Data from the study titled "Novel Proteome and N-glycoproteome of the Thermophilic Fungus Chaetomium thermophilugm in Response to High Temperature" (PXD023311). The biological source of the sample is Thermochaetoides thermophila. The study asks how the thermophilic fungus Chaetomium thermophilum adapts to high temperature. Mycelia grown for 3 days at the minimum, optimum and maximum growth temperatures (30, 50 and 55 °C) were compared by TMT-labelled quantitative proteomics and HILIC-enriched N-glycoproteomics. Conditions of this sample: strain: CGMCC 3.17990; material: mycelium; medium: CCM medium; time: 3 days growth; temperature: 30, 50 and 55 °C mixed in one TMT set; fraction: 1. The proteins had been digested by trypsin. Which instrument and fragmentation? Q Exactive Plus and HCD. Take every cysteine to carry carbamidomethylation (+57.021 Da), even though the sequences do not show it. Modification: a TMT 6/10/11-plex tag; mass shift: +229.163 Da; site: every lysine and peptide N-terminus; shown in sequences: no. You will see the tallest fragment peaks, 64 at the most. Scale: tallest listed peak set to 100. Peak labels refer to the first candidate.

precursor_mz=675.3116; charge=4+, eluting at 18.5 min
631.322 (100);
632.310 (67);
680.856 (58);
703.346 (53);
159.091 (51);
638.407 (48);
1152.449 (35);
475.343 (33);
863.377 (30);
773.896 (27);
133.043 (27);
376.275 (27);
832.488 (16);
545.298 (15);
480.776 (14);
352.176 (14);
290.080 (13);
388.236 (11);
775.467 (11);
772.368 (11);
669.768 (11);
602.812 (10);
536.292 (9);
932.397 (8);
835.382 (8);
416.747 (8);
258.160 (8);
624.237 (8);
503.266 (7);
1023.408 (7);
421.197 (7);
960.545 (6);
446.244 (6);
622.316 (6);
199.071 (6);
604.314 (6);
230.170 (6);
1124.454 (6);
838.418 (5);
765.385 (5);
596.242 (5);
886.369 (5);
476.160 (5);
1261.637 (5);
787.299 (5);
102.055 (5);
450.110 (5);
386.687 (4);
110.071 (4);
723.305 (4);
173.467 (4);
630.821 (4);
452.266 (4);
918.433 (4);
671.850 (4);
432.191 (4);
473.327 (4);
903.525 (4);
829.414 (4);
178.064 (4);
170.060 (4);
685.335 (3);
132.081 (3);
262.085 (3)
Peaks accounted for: 102.055 [E immonium]; 110.071 [H immonium]; 133.043 [C(cam) immonium]; 159.091 [W immonium]; 230.170 [cleaved tag]; 262.085 [internal CE-CO]; 290.080 [internal CE]; 376.275 [y1]; 388.236 [y4^2+]; 416.747 [y5^2+]; 446.244 [b2]; 450.110 [internal CCE]; 452.266 [y6^2+]; 475.343 [y2]; 476.160 [internal CEW]; 480.776 [y7^2+]; 503.266 [b3]; 536.292 [y8-H2O^2+]; 545.298 [y8^2+]; 602.812 [y9^2+]; 604.314 [a4]; 622.316 [y10-H2O^2+]; 631.322 [y10^2+]; 632.310 [b4]; 638.407 [y3]; 671.850 [y11-H2O^2+]; 680.856 [y11^2+]; 685.335 [b5-H2O]; 703.346 [b5]; 765.385 [y12-NH3^2+]; 773.896 [y12^2+]; 775.467 [y4]; 829.414 [y13-H2O^2+]; 832.488 [y5]; 835.382 [a6]; 838.418 [y13^2+]; 863.377 [b6]; 903.525 [y6]; 918.433 [y14^2+]; 960.545 [y7]; 1023.408 [b7]; 1124.454 [a8]; 1152.449 [b8]; 1261.637 [y10]
Top hit: SEGEACCEWVGDEGAGHYVK
Reliability: firm
Modified residues: only the fixed ones
Precursor mass error: -1.2 ppm
Explained intensity: 87%
Backbone bonds with an ion: 18 of 19
Source protein: 6-phosphogluconate dehydrogenase, decarboxylating (CTHT_0060270, G0SEZ8)
Protein's organism: Chaetomium thermophilum